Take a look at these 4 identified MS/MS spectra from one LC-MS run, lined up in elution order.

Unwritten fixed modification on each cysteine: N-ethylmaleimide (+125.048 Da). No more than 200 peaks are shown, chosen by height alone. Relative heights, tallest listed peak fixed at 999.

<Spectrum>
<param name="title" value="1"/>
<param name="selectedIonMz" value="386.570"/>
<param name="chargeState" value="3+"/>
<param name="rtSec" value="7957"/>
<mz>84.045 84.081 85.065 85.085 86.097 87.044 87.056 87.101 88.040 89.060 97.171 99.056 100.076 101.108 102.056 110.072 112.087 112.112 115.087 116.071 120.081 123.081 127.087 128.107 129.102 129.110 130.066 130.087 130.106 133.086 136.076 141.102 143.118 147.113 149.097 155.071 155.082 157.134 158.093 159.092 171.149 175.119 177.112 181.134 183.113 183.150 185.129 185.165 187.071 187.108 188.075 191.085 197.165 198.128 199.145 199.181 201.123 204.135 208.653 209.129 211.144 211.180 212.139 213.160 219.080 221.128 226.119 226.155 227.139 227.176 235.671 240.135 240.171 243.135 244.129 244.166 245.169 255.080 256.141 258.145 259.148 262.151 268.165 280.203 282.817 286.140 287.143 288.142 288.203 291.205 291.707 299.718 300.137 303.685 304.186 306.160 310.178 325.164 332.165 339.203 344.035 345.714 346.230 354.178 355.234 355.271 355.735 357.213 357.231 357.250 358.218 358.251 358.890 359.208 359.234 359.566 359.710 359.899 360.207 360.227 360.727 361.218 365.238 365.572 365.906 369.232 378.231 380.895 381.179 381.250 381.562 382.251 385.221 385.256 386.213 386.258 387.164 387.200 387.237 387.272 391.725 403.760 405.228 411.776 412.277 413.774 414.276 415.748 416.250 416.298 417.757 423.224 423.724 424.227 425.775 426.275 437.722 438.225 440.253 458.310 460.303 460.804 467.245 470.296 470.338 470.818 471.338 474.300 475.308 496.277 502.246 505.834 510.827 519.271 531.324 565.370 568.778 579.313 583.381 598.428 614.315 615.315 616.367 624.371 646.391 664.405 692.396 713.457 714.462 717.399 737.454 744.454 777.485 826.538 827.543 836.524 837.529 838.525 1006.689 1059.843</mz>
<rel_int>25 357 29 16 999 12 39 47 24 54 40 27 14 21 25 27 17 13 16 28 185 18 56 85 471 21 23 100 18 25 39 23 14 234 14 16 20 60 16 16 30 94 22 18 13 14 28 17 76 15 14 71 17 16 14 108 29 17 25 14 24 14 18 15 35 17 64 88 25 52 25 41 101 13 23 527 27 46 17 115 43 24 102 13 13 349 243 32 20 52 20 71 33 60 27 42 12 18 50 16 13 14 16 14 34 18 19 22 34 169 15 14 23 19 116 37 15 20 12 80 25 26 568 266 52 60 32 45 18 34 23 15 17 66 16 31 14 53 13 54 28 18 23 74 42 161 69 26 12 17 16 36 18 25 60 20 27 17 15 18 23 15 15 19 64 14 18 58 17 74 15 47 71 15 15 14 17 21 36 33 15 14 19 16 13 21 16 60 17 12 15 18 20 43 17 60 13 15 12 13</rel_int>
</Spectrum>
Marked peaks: 84.081 is K-NH3 immonium; 85.085 is K-NH3 immonium iso1; 86.097 is L/I immonium; 87.101 is L/I immonium iso1; 88.040 is D immonium; 101.108 is K immonium; 129.102 is y1-H2O; 130.087 is y1-NH3; 147.113 is y1; 155.082 is b2-CH4SO; 191.085 is a2; 219.080 is b2; 226.155 is y2-H2O; 227.139 is y2-NH3; 235.671 is y4++; 244.166 is y2; 245.169 is y2 iso1; 268.165 is b3-CH4SO; 291.205 is y5-NH3++; 291.707 is y5-NH3++ iso1; 299.718 is y5++; 332.165 is b3; 355.271 is int(KLL); 357.213 is int(LDK); 357.231 is y6++; 357.250 is y3; 358.251 is y3 iso1; 365.238 is precursor-CH4SO+++; 365.572 is precursor-CH4SO+++ iso1; 365.906 is precursor-CH4SO+++ iso2; 380.895 is precursor-NH3+++; 381.250 is b4-CH4SO; 382.251 is b4-CH4SO iso1; 413.774 is y7++; 414.276 is y7++ iso1; 470.296 is int(ILDK); 470.338 is y4; 471.338 is y4 iso1; 496.277 is b5-CH4SO; 505.834 is y9++; 598.428 is y5; 624.371 is b6-CH4SO; 713.457 is y6; 714.462 is y6 iso1; 737.454 is b7-CH4SO; 826.538 is y7; 827.543 is y7 iso1
Peptide candidates:
1. M(+15.99)AILDKLLPK [very high]
Calculated monoisotopic mass: 1156.6890 Da; Bond coverage: 9 of 9; Source protein: Chromatin-remodeling complex ATPase chain Iswi (Iswi, Q24368); Protein's organism: Drosophila melanogaster; Observed mass: 1156.688 Da

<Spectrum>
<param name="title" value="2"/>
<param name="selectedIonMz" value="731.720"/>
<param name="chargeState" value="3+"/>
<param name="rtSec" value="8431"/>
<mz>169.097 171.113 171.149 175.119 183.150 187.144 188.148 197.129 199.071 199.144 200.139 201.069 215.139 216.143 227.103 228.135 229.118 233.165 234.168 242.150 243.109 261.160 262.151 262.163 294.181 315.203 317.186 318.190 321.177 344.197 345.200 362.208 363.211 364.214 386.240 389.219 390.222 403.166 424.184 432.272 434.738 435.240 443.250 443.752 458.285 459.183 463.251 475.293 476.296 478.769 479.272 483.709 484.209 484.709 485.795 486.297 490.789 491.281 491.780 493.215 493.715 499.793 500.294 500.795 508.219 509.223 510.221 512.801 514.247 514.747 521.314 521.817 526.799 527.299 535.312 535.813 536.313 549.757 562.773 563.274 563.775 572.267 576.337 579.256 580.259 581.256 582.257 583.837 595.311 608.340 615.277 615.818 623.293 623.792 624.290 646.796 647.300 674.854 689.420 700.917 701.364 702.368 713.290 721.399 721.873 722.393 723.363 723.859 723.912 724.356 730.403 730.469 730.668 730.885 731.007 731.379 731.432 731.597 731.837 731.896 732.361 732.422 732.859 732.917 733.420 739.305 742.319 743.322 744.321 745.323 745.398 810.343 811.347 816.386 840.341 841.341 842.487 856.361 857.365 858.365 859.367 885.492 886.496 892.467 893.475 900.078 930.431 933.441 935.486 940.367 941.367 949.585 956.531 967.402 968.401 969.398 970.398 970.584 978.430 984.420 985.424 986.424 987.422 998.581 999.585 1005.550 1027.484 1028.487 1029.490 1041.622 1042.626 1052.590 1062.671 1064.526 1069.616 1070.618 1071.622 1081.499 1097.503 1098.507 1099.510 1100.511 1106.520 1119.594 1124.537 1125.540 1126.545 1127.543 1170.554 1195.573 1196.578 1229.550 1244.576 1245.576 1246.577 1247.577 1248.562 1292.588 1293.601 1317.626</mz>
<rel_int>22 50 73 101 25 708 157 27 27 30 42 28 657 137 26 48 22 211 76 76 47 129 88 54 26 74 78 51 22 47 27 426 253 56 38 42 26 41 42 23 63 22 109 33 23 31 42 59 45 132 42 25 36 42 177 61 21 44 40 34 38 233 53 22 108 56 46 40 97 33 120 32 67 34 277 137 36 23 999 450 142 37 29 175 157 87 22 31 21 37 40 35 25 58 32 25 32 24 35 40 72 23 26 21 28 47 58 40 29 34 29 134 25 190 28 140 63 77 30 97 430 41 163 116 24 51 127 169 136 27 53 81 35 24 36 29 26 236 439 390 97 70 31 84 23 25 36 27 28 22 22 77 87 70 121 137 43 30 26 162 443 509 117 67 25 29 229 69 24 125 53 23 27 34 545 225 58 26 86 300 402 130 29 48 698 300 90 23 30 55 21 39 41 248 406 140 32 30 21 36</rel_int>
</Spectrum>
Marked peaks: 200.139 is y2-H2O; 315.203 is y3; 321.177 is b5-NH3++; 386.240 is y4; 424.184 is int(PPND); 432.272 is b3; 434.738 is b7-NH3++; 435.240 is b7-NH3++ iso1; 443.250 is b7++; 443.752 is b7++ iso1; 490.789 is b8-H2O++; 491.281 is b8-NH3++; 491.780 is b8-NH3++ iso1; 499.793 is b8++; 500.294 is b8++ iso1; 500.795 is b8++ iso2; 514.247 is y9++; 514.747 is y9++ iso1; 526.799 is b9-NH3++; 527.299 is b9-NH3++ iso1; 535.312 is b9++; 535.813 is b9++ iso1; 536.313 is b9++ iso2; 562.773 is y10++; 563.274 is y10++ iso1; 563.775 is y10++ iso2; 583.837 is b10++; 701.364 is y6; 702.368 is y6 iso1; 713.290 is int(PNDWEA); 739.305 is int(PPNDWE); 816.386 is y7; 885.492 is b7; 886.496 is b7 iso1; 930.431 is y8; 970.584 is a8; 998.581 is b8; 999.585 is b8 iso1; 1027.484 is y9; 1028.487 is y9 iso1; 1029.490 is y9 iso2; 1041.622 is a9; 1042.626 is a9 iso1; 1052.590 is b9-NH3; 1069.616 is b9; 1070.618 is b9 iso1; 1071.622 is b9 iso2; 1106.520 is y10-H2O; 1124.537 is y10; 1125.540 is y10 iso1; 1126.545 is y10 iso2; 1127.543 is y10 iso3; 1195.573 is y11; 1196.578 is y11 iso1
Peptide candidates:
1. KFRPELNLAPPNDWEAPAK [high]
Calculated monoisotopic mass: 2192.1378 Da; Bond coverage: 10 of 18; Observed mass: 2192.138 Da

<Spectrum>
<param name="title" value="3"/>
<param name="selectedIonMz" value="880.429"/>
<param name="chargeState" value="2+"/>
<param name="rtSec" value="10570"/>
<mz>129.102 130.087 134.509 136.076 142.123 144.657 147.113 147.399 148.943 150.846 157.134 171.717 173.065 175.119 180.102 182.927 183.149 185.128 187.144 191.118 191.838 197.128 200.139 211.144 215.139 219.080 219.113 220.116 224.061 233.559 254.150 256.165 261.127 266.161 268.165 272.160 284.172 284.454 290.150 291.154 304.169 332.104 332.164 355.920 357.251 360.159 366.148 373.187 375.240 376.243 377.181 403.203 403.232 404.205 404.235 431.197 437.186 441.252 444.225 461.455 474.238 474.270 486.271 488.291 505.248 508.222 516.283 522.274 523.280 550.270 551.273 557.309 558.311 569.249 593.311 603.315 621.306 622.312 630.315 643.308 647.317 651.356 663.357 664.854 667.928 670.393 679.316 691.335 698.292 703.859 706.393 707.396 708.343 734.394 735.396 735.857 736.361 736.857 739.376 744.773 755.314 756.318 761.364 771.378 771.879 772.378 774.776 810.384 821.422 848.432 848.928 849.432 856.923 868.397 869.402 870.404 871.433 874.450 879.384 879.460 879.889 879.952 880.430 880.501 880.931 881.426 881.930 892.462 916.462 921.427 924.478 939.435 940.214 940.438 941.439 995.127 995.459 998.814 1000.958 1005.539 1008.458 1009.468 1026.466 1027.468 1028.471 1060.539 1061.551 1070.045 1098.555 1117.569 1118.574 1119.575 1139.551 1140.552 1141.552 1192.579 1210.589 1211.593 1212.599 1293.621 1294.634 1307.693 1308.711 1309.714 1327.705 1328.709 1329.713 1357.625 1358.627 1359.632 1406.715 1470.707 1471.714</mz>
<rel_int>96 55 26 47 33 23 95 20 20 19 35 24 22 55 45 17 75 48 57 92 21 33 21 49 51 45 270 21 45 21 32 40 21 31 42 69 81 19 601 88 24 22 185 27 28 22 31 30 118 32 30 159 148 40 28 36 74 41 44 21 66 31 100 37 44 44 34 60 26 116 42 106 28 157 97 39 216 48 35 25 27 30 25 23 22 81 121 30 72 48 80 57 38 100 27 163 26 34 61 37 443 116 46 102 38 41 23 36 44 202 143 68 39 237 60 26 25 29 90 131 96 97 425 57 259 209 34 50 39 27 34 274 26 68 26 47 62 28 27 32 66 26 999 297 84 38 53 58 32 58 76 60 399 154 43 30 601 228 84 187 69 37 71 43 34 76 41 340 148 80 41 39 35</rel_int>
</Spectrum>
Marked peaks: 129.102 is y1-H2O; 130.087 is y1-NH3; 147.113 is y1; 157.134 is int(AL-CO); 185.128 is int(AL); 191.118 is a2; 219.080 is int(M(+15.99)A); 219.113 is b2; 220.116 is b2 iso1; 254.150 is int(AIS-H2O); 256.165 is int(AAL); 261.127 is int(LM(+15.99)); 266.161 is y2-H2O; 272.160 is int(AIS); 284.172 is y2; 290.150 is b3; 291.154 is b3 iso1; 332.164 is int(ALM(+15.99)); 375.240 is a4; 376.243 is a4 iso1; 403.203 is int(AALM(+15.99)); 403.232 is b4; 404.205 is int(AALM(+15.99)) iso1; 404.235 is b4 iso1; 486.271 is b5-CH4SO; 522.274 is a5; 523.280 is a5 iso1; 550.270 is b5; 551.273 is b5 iso1; 557.309 is b6-CH4SO; 558.311 is b6-CH4SO iso1; 569.249 is y4; 593.311 is a6; 621.306 is b6; 622.312 is b6 iso1; 647.317 is y12-CH4SO++; 670.393 is b7-CH4SO; 679.316 is y12++; 698.292 is y5; 703.859 is y13-CH4SO++; 706.393 is a7; 707.396 is a7 iso1; 734.394 is b7; 735.396 is b7 iso1; 735.857 is y13++; 736.361 is y13++ iso1; 736.857 is y13++ iso2; 739.376 is y14-CH4SO++; 755.314 is y6; 756.318 is y6 iso1; 771.378 is y14++; 771.879 is y14++ iso1; 772.378 is y14++ iso2; 821.422 is b8; 848.432 is precursor-CH4SO++; 848.928 is precursor-CH4SO++ iso1; 849.432 is precursor-CH4SO++ iso2; 868.397 is y7; 869.402 is y7 iso1; 870.404 is y7 iso2; 874.450 is b9-H2O; 880.430 is precursor++; 880.931 is precursor++ iso1; 881.426 is precursor++ iso2; 881.930 is precursor++ iso3; 892.462 is b9; 921.427 is y8-H2O; 939.435 is y8; 940.438 is y8 iso1; 941.439 is y8 iso2; 1005.539 is b10; 1008.458 is y9-H2O; 1009.468 is y9-H2O iso1; 1026.466 is y9; 1027.468 is y9 iso1; 1028.471 is y9 iso2; 1139.551 is y10; 1140.552 is y10 iso1; 1141.552 is y10 iso2; 1192.579 is y11-H2O; 1210.589 is y11; 1211.593 is y11 iso1; 1212.599 is y11 iso2; 1293.621 is y12-CH4SO; 1294.634 is y12-CH4SO iso1; 1357.625 is y12; 1358.627 is y12 iso1; 1359.632 is y12 iso2; 1406.715 is y13-CH4SO; 1470.707 is y13; 1471.714 is y13 iso1
Peptide candidates:
1. FAALM(+15.99)AISAIGEGCHK [very high]
Calculated monoisotopic mass: 1758.8433 Da; Bond coverage: 13 of 15; Source protein: FI07923p (Karybeta3, Q9VN44); Protein's organism: Drosophila melanogaster; Observed mass: 1758.843 Da

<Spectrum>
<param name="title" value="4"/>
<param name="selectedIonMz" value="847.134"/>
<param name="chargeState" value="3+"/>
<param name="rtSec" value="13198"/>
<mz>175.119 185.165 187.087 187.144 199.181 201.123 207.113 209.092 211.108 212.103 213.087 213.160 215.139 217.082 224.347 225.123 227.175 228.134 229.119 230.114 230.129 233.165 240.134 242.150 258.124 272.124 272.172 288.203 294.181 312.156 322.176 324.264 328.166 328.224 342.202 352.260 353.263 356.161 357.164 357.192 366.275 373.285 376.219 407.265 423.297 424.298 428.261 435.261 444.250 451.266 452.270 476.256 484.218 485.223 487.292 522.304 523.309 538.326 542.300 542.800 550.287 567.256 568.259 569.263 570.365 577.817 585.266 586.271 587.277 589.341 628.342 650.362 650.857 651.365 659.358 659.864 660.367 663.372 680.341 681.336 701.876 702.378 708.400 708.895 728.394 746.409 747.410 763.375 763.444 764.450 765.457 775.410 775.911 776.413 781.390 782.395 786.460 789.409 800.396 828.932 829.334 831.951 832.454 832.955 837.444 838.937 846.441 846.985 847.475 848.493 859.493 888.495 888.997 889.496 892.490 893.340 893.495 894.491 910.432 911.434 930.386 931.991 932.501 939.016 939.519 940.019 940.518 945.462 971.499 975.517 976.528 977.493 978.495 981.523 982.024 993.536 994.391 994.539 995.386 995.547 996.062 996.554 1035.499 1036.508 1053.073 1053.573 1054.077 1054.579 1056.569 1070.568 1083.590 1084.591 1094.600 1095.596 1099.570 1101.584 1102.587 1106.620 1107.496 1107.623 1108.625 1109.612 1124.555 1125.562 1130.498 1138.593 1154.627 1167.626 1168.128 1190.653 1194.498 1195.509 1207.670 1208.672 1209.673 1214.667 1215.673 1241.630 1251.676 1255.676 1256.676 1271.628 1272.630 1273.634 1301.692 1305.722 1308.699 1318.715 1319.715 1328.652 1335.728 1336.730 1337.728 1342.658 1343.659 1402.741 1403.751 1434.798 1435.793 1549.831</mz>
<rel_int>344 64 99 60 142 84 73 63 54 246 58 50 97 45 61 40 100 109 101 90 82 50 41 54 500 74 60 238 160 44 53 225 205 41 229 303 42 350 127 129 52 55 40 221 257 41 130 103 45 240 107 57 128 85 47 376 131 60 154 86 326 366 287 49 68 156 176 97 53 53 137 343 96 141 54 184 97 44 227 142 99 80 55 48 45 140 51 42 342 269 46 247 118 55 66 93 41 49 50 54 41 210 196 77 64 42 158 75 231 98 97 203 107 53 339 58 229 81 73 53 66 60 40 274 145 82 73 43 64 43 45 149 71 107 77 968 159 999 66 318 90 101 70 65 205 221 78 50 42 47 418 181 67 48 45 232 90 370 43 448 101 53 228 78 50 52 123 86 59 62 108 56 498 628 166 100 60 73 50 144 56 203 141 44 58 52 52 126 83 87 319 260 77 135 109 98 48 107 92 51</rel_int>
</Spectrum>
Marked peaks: 175.119 is y1; 209.092 is b2; 294.181 is a3; 322.176 is b3; 328.224 is int(LTL); 342.202 is int(LLD); 407.265 is a4; 428.261 is y4; 435.261 is b4; 542.300 is y10++; 542.800 is y10++ iso1; 550.287 is b5; 577.817 is y11++; 628.342 is y12++; 663.372 is b6; 701.876 is y13++; 702.378 is y13++ iso1; 746.409 is b7-H2O; 747.410 is b7-H2O iso1; 775.410 is y14++; 775.911 is y14++ iso1; 776.413 is y14++ iso2; 831.951 is y15++; 832.454 is y15++ iso1; 832.955 is y15++ iso2; 859.493 is b8-H2O; 888.495 is y16++; 888.997 is y16++ iso1; 889.496 is y16++ iso2; 939.016 is y17++; 939.519 is y17++ iso1; 940.019 is y17++ iso2; 940.518 is y17++ iso3; 1053.073 is y19++; 1053.573 is y19++ iso1; 1054.077 is y19++ iso2; 1054.579 is y19++ iso3; 1056.569 is b19++; 1083.590 is y10; 1084.591 is y10 iso1; 1109.612 is y20++; 1154.627 is y11; 1255.676 is y12; 1256.676 is y12 iso1; 1402.741 is y13; 1403.751 is y13 iso1
Peptide candidates:
1. (-17.03)-QPLLDLTLLFFTAPQSSQKPGVR [very high]
Calculated monoisotopic mass: 2538.3846 Da; Bond coverage: 14 of 22; Observed mass: 2538.380 Da

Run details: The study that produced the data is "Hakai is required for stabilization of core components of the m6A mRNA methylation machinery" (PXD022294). Sampled organism(s): Drosophila melanogaster. Experimental condition: strain: S2R+; material: cells; genotype: control knockdown (lacZ dsRNA). Digestion protease: trypsin. For these measurements the instrument was Q Exactive Plus and fragmentation was done by HCD.